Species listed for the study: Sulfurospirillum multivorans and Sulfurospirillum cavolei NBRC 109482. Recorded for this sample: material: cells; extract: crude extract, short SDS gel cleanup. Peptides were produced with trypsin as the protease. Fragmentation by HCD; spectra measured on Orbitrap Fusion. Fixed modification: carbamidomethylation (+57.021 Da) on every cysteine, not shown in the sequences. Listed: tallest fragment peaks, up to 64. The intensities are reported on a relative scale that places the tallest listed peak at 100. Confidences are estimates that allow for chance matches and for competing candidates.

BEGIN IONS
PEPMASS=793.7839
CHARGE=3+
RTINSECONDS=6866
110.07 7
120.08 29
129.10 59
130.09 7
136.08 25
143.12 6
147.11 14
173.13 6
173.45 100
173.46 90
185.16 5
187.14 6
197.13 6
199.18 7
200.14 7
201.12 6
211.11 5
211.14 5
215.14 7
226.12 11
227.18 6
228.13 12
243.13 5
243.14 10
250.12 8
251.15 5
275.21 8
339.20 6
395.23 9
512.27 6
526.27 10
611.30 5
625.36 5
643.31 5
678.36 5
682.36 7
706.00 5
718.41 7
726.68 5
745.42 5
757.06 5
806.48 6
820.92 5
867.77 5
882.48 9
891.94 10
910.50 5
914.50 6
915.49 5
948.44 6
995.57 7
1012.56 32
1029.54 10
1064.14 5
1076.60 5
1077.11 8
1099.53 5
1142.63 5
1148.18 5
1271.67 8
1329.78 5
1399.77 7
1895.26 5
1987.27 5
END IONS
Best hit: INKPVSEVIKELFSLGVMFTK
How sure: 99%
Mods: none
Formula: C111H183N25O30S
Error: +0.6 ppm
Explained intensity: 37%
Bond coverage: 12 of 20
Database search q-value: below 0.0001
From protein: Translation initiation factor IF-2 (infB, A0AA86AJJ8)
Location: 316-336
Taxon: Sulfurospirillum multivorans
Residues whose order the peaks leave open: I1-N2, P4-V5, S6-I9, S14-L15, G16-V17, F19-T20
Ion assignments: 129.10 is y1-H2O | 1012.56 is y18++ | 120.08 is imm F | 147.11 is y1 | 228.13 is b2 | 1029.54 is y9 | 526.27 is y4 | 882.48 is y8 | 395.23 is y3 | 1271.67 is y11 | 1077.11 is y19++ isotope | 1399.77 is y12 | 130.09 is y1-NH3 | 200.14 is a2 | 682.36 is y6 | 339.20 is b3-NH3 | 512.27 is int. PVSEV | 914.50 is y16++ | 211.11 is b2-NH3 | 1142.63 is y10 | 1076.60 is y19++ | 625.36 is int. PVSEVI